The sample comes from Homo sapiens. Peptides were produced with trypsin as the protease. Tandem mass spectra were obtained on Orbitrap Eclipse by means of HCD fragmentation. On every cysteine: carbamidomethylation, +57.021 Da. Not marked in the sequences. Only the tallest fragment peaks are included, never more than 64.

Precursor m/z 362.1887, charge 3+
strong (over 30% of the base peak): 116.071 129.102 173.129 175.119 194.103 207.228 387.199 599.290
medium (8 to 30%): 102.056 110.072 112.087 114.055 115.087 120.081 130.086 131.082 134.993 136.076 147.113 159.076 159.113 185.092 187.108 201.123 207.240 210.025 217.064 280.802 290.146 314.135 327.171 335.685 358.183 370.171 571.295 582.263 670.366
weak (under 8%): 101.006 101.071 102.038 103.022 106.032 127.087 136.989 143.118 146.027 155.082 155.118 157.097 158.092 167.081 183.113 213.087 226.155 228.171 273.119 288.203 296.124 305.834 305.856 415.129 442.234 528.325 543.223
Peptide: SNRPSGVPDR
Certainty: confident
Runners-up: n/a
Mods: none
Elemental formula: C43H73N17O16
Theoretical neutral mass: 1083.5421 Da
Error: +2.0 ppm
Neutral mass: 1083.544 Da
Specificity: one end was not made by the enzyme
Explained peaks:
y1	175.119
y2	290.146
y3	387.199
y3(2+)	194.103
b3	358.183
b6	599.290
y1-NH3	158.092
y2-NH3	273.119
y3-NH3	370.171
b6-NH3	582.263
a6	571.295
imm R-NH3	112.087